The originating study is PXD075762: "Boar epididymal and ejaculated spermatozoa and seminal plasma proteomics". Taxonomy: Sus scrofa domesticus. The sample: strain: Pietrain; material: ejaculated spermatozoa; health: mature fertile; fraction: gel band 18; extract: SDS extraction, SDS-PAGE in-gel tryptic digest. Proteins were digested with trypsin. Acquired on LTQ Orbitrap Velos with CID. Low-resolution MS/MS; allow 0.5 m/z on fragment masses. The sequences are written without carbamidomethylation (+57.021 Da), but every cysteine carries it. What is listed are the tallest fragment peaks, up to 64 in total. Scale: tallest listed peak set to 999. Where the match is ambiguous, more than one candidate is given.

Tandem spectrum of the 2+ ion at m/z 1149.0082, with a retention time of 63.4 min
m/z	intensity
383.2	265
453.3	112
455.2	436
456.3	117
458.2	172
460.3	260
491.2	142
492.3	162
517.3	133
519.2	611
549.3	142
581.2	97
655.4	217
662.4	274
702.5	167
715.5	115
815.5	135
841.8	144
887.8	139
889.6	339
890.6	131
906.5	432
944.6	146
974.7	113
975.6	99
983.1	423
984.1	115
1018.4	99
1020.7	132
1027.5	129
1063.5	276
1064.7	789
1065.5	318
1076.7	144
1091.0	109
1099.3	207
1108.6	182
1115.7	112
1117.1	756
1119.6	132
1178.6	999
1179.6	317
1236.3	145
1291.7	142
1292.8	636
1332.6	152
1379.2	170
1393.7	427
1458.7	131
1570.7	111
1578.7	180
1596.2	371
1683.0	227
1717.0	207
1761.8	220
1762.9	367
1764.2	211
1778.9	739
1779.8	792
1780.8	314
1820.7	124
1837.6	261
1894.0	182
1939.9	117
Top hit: GM(+15.99)GAWP(+15.99)SWTLNCQNSDTLAR
Confidence: 0.55
Not ruled out: GM(+15.99)GAWPSW(+15.99)TLNCQNSDTLAR - 0.15; none of these - 0.30
Neutral mass: 2296.002 Da
Assignments for the first candidate: y4 at 460.3; a5 at 491.2; b5 at 519.2; y6 at 662.4; y16(2+) at 983.1; y9 at 1064.7; y9+i at 1065.5; b10 at 1119.6; y10 at 1178.6; y10+i at 1179.6; y11 at 1291.7; b12 at 1393.7; y13 at 1578.7; y15-17 at 1761.8; y15 at 1778.9; y15+i at 1779.8; b16-17 at 1820.7